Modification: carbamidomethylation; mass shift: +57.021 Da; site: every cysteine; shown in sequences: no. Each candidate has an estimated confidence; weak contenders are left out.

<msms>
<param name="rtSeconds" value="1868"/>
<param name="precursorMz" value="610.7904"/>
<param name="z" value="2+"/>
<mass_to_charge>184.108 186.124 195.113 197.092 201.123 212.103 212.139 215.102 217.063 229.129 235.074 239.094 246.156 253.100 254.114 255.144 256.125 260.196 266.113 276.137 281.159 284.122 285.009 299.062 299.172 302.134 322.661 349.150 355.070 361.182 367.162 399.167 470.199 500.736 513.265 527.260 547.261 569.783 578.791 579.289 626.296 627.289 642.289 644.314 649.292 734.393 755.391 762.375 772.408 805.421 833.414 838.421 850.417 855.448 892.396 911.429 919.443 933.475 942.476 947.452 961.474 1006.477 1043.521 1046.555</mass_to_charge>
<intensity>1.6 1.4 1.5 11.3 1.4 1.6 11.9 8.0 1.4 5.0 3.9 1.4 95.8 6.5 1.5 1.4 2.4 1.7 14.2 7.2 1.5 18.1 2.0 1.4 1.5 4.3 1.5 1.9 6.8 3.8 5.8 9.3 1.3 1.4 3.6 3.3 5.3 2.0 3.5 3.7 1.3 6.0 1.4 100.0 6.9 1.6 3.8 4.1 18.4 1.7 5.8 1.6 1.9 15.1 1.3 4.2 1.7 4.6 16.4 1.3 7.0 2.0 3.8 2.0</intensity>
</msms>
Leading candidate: [+42.0106]-ATSM[+15.9949]KPWDAR
Match probability: 0.99
Alternative assignments: none found
Mods: acetylation on the N-terminus and oxidation on M4
Intensity explained: 75%
Backbone bonds with an ion: 7 of 9
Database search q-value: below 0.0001
Protein match: Mitochondrial phosphate transporter (LMXM_34_4430, E9B6X2)
Residues: 2-11
Organism: Leishmania mexicana
Observed mass: 1219.566 Da
Interpreted peaks:
b2-H2O 197.09
b2 215.10
int. SM[+15.9949]-H2O 217.06
y2-NH3 229.13
int. SM[+15.9949] 235.07
y2 246.16
int. M[+15.9949]K 276.14
b3-H2O 284.12
b3 302.13
y5++ 322.66
y3 361.18
int. PWD 399.17
int. PWDA 470.20
b5-CH4SO 513.27
int. KPWD 527.26
y4 547.26
p-CH4SO++ 578.79
p-CH4SO++ iso1 579.29
y5-NH3 627.29
y5 644.31
y6 772.41
y7-CH4SO 855.45
b8-CH4SO 911.43
y7 919.44
y8-CH4SO 942.48
y8 1006.48
y9-CH4SO 1043.52

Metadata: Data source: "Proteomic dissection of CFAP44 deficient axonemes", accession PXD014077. Origin (species): Leishmania mexicana MHOM/GT/2001/U1103. Conditions of this sample: strain: MHOM/GT/2001/U1103 Cas9 T7; material: flagellar skeletons (axonemes) of promastigotes; genotype: parental (Cas9 T7); extract: detergent- and salt-insoluble flagellar skeleton fraction. Enzymatic digestion was performed using trypsin. Precursors were fragmented using HCD; instrument: Q Exactive.